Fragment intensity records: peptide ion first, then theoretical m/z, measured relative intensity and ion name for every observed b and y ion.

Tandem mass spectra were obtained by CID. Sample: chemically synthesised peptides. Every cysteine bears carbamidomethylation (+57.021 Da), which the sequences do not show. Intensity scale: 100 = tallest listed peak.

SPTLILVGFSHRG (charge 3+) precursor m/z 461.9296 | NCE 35
781.482 [9%] <b8>
660.321 [14%] <y6>
654.875 [9%] <b12^2>
648.875 [14%] <y12^2>
625.392 [14%] <b6>
603.300 [23%] <y5>
600.348 [100%] <y11^2>
576.824 [14%] <b11^2>
549.825 [41%] <y10^2>
512.308 [9%] <b5>
493.283 [73%] <y9^2>
456.231 [41%] <y4>
436.741 [45%] <y8^2>
399.224 [14%] <b4>
380.198 [18%] <y7^2>
369.199 [23%] <y3>
330.664 [27%] <y6^2>
302.154 [9%] <y5^2>
286.140 [9%] <b3>
232.140 [14%] <y2>
185.092 [27%] <b2>

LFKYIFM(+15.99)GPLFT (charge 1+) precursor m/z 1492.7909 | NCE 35
1379.707 [1%] <y11>
1373.733 [100%] <b11>
1232.638 [10%] <y10>
1226.664 [19%] <b10>
1113.580 [19%] <b9>
1104.543 [3%] <y9>
1016.527 [14%] <b8>
959.506 [21%] <b7>
941.480 [4%] <y8>
828.396 [8%] <y7>
812.471 [12%] <b6>
681.328 [5%] <y6>
665.402 [4%] <b5>
552.318 [2%] <b4>
534.292 [3%] <y5>

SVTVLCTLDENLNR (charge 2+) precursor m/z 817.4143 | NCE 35
1459.710 [9%] <b13>
1447.721 [3%] <y12>
1346.673 [24%] <y11>
1345.667 [21%] <b12>
1247.605 [53%] <y10>
1232.583 [7%] <b11>
1134.521 [100%] <y9>
1118.540 [22%] <b10>
989.497 [19%] <b9>
974.490 [56%] <y8>
874.470 [21%] <b8>
873.442 [35%] <y7>
773.898 [5%] <y13^2>
761.386 [36%] <b7>
760.358 [97%] <y6>
724.364 [46%] <y12^2>
673.840 [8%] <y11^2>
660.339 [10%] <b6>
645.331 [32%] <y5>
624.306 [15%] <y10^2>
567.764 [2%] <y9^2>
516.289 [45%] <y4>
500.308 [22%] <b5>
487.749 [2%] <y8^2>
437.225 [2%] <y7^2>
402.246 [12%] <y3>
387.224 [12%] <b4>
289.162 [19%] <y2>
288.155 [4%] <b3>

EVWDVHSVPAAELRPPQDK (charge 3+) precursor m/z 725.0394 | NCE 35
1320.727 [6%] <y12>
1221.659 [14%] <y11>
1124.606 [3%] <y10>
1053.569 [3%] <y9>
1022.534 [3%] <y18^2>
1014.003 [17%] <b18^2>
982.532 [4%] <y8>
973.000 [30%] <y17^2>
956.489 [6%] <b17^2>
952.452 [6%] <b8>
892.460 [3%] <b16^2>
879.960 [23%] <y16^2>
853.489 [9%] <y7>
843.934 [1%] <b15^2>
822.447 [26%] <y15^2>
795.407 [16%] <b14^2>
772.913 [100%] <y14^2>
766.352 [9%] <b6>
740.405 [5%] <y6>
717.357 [3%] <b13^2>
704.383 [58%] <y13^2>
660.867 [20%] <y12^2>
629.293 [9%] <b5>
611.333 [56%] <y11^2>
596.293 [3%] <b11^2>
584.304 [27%] <y5>
562.807 [1%] <y10^2>
560.775 [1%] <b10^2>
530.225 [14%] <b4>
527.288 [4%] <y9^2>
525.256 [1%] <b9^2>
491.769 [3%] <y8^2>
487.251 [1%] <y4>
427.196 [22%] <b7^2>
415.198 [2%] <b3>
370.706 [1%] <y6^2>
262.140 [2%] <y2>
229.118 [2%] <b2>

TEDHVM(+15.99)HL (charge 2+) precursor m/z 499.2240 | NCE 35
866.346 [11%] <b7>
767.350 [47%] <y6>
729.287 [29%] <b6>
652.324 [19%] <y5>
582.252 [19%] <b5>
515.265 [19%] <y4>
483.183 [23%] <b4>
448.700 [9%] <y7^2>
433.677 [100%] <b7^2>
416.196 [27%] <y3>
384.179 [84%] <y6^2>
365.147 [2%] <b6^2>
346.124 [14%] <b3>
326.665 [13%] <y5^2>
269.161 [18%] <y2>
242.095 [1%] <b4^2>
231.098 [21%] <b2>

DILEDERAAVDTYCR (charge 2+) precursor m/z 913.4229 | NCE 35
1651.727 [3%] <b14>
1491.696 [4%] <b13>
1328.633 [10%] <b12>
1240.574 [1%] <y10>
1227.585 [100%] <b11>
1112.558 [18%] <b10>
1013.490 [4%] <b9>
955.430 [12%] <y8>
942.453 [2%] <b8>
884.393 [10%] <y7>
871.416 [8%] <b7>
855.909 [85%] <y14^2>
826.367 [1%] <b14^2>
813.356 [6%] <y6>
799.367 [6%] <y13^2>
742.825 [2%] <y12^2>
715.314 [2%] <b6>
714.288 [10%] <y5>
678.304 [14%] <y11^2>
620.791 [80%] <y10^2>
614.296 [11%] <b11^2>
599.261 [99%] <y4>
556.783 [18%] <b10^2>
498.213 [4%] <y3>
471.245 [1%] <b4>